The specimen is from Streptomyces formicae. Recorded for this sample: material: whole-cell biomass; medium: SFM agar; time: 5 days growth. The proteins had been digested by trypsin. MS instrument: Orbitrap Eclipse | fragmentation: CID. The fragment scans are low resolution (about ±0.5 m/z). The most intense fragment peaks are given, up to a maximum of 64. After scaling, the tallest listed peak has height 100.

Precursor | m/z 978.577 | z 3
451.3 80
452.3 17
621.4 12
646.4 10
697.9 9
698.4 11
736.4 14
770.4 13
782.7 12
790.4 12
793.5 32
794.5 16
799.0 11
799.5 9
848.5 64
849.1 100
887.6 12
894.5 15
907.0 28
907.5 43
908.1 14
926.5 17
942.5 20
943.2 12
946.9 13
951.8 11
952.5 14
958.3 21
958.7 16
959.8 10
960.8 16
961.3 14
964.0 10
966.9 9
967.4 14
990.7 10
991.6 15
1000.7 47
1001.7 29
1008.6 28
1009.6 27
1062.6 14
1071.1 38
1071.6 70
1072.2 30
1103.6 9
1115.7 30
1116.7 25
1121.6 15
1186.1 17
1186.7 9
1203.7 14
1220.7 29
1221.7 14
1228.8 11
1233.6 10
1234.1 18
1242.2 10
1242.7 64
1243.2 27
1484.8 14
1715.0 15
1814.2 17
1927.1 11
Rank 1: (tmtpro)-LVEAGLIDPSLTTVVLNTGDGLK(tmtpro)
How sure: confident
PTMs: a TMTpro tag on the N-terminus and a TMTpro tag on K23; Elemental formula: C119[13C]14H227N27[15N]4O41; Calculated mass: 2932.6982 Da; Matched intensity: 52%; Cleavages seen: 13 of 22; From protein: Threonine synthase (KY5_3672c, A0A291QA70); Protein's organism: Streptomyces formicae; Residues the ladder does not order: L1-E3, A4-L6, P9-V14
What each peak is:
451.3 80 y1
452.3 17 y1 M+1
621.4 12 y3
646.4 10 b3
697.9 9 b11-18^2
698.4 11 n/a
736.4 14 y4
770.4 13 n/a
782.7 12 n/a
790.4 12 n/a
793.5 32 y5
794.5 16 y5 M+1
799.0 11 b13-18^2
799.5 9 n/a
848.5 64 b14-18^2
849.1 100 n/a
887.6 12 b6
894.5 15 y6
907.0 28 n/a
907.5 43 b15^2
908.1 14 n/a
926.5 17 n/a
942.5 20 n/a
943.2 12 n/a
946.9 13 n/a
951.8 11 n/a
952.5 14 n/a
958.3 21 n/a
958.7 16 y16-18^2
959.8 10 n/a
960.8 16 n/a
961.3 14 n/a
964.0 10 b16^2
966.9 9 n/a
967.4 14 n/a
990.7 10 y7-18
991.6 15 y7-17
1000.7 47 b7
1001.7 29 b7 M+1
1008.6 28 y7
1009.6 27 n/a
1062.6 14 n/a
1071.1 38 n/a
1071.6 70 b18^2
1072.2 30 n/a
1103.6 9 y8-18
1115.7 30 b8
1116.7 25 b8 M+1
1121.6 15 y8
1186.1 17 b21^2
1186.7 9 n/a
1203.7 14 y9-17
1220.7 29 y9
1221.7 14 y9 M+1
1228.8 11 n/a
1233.6 10 n/a
1234.1 18 n/a
1242.2 10 b22^2
1242.7 64 n/a
1243.2 27 n/a
1484.8 14 n/a
1715.0 15 n/a
1814.2 17 n/a
1927.1 11 n/a